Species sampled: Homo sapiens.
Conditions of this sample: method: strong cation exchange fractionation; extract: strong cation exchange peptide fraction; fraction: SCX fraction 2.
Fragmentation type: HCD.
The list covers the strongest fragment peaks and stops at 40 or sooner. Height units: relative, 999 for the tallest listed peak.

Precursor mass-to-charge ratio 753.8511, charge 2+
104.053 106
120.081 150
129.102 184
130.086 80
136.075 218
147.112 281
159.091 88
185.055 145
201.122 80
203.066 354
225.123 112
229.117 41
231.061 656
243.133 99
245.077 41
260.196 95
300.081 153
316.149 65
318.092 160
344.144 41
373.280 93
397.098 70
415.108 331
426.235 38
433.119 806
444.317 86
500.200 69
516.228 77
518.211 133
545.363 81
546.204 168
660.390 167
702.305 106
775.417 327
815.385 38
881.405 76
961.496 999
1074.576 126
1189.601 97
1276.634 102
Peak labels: {"147.11": "y1", "260.20": "y2", "373.28": "y3", "444.32": "y4", "545.36": "y5", "660.39": "y6", "775.42": "y7", "961.50": "y8", "1074.58": "y9", "1189.60": "y10", "1276.63": "y11", "231.06": "b2", "318.09": "b3", "433.12": "b4", "546.20": "b5", "129.10": "y1-H2O", "130.09": "y1-NH3", "300.08": "b3-H2O", "415.11": "b4-H2O", "203.07": "a2", "518.21": "a5", "201.12": "DI-CO internal", "229.12": "DI internal", "316.15": "SDI internal", "159.09": "immonium W"}
Sequence: DDSDIWDDTALIK
Match probability: 0.99
Molecular formula: C65H99N15O26 | Monoisotopic mass: 1505.6886 Da | Precursor mass error: -0.6 ppm | Cleavages seen: 11 of 12 | Source protein: Survival motor neuron protein (SMN1, Q16637) | Location: 29-41